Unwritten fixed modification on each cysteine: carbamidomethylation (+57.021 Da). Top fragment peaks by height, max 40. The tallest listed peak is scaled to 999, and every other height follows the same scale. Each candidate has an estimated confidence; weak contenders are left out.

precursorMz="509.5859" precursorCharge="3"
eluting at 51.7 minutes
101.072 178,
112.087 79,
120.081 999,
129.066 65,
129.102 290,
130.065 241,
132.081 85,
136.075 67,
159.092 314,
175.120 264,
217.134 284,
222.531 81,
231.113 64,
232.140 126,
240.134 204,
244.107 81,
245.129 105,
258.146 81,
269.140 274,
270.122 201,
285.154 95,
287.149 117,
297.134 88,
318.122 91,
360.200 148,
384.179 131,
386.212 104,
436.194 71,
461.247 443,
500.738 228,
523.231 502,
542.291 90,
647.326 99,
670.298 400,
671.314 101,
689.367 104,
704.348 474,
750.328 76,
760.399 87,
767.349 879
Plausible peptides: {"EKGVQFAPFSTCR": "98%"}
Formula: C67H103N19O20S | Monoisotopic mass: 1525.7347 Da | Precursor mass error: +0.7 ppm | Organism: Homo sapiens | Precursor neutral mass: 1525.736 Da | Stretches of unproven order: E1-K2, G3-Q5, T11-C12
Marked peaks:
immonium Q 101.072
immonium R-17 112.087
immonium F 120.081
y1 175.120
internal PF-28 217.134
b2-18 240.134
internal PF 245.129
b2 258.146
internal GVQ 285.154
y2-17 318.122
y6^2 384.179
y3 436.194
y4 523.231
b5 542.291
y5 670.298
b6 689.367
y6-17 750.328
b7 760.399
y6 767.349

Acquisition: Sample from Homo sapiens. Conditions of this sample: material: colon tissue; method: LC-MS/MS, Q Exactive HF. Protease used: trypsin. Fragmentation was done with HCD.